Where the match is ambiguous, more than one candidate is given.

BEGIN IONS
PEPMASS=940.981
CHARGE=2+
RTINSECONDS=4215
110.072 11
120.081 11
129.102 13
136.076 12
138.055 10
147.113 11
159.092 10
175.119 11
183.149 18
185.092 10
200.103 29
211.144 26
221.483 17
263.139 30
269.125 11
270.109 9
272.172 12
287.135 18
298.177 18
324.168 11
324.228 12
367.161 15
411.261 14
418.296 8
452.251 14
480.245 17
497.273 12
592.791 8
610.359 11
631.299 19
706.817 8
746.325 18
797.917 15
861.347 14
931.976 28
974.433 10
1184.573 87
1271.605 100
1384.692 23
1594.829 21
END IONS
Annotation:
175.119,y1 +R
272.172,y2 +P
631.299,y5 +QAC[+57.0215]
746.325,y6 +D
861.347,y7 +N[+0.9840]
974.433,y8 +L
1184.573,y10 +PL
592.791,y10(2+)
1271.605,y11 +S
1384.692,y12 +I
1594.829,y14 +PL
797.917,y14(2+)
200.103,b2 +QA
287.135,b3 +S
497.273,b5 +PL
610.359,b6 +I
269.125,b3-H2O
270.109,b3-NH3
367.161,b4-NH3
480.245,b5-NH3
931.976,precursor-H2O(2+)
183.149,int. PL-CO
185.092,int. SP
211.144,int. PL
298.177,int. SPL
324.228,int. PLI
411.261,int. SPLI
Candidate: QASPLISPLLN[+0.9840]DQAC[+57.0215]PR
Posterior probability: 99%
Formula: C80H133N23O27S
Cleavages seen: 11 of 16
Source protein: FERM, ARHGEF and pleckstrin domain-containing protein 1 (FARP1, Q9Y4F1)
Protein positions: 508-524

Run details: Biological source: Homo sapiens. Recorded for this sample: material: kidney tissue; method: LC-MS/MS, Q Exactive HF. Proteins were proteolysed with trypsin. Fragmented by HCD.